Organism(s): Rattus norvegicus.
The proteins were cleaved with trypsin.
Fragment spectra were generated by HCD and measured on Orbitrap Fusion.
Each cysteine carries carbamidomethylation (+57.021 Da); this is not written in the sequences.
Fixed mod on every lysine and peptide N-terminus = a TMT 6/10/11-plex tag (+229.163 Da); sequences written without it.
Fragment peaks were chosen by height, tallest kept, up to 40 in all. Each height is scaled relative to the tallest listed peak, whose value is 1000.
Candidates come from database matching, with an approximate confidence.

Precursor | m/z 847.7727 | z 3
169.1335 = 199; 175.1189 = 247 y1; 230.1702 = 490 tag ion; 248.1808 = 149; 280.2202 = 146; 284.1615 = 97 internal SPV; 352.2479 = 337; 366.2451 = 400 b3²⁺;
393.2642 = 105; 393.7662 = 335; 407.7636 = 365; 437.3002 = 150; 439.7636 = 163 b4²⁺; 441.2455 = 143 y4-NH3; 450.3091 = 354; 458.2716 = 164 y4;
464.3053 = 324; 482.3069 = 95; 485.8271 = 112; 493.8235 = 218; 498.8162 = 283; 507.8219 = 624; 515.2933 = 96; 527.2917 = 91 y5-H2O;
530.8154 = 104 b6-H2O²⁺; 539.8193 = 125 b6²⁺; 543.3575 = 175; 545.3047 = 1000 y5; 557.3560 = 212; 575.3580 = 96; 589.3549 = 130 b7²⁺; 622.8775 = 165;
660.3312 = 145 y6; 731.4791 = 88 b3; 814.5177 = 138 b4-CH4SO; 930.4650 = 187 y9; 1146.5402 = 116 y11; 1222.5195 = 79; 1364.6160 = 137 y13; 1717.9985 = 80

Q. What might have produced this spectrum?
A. KGSM[+15.9949]ISVMSSEGNVDSPVSR
Probability: 99%
Runners-up: none in contention

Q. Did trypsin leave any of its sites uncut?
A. Yes: after K1 (1 in all).

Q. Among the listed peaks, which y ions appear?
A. y1, y4, y5, y6, y9, y11 and y13.

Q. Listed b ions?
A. b3, b4, b6 and b7.

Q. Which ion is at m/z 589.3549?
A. You are looking at b7²⁺ at m/z 589.3549, which corresponds to the first 7 residues (KGSMISV), charge 2+.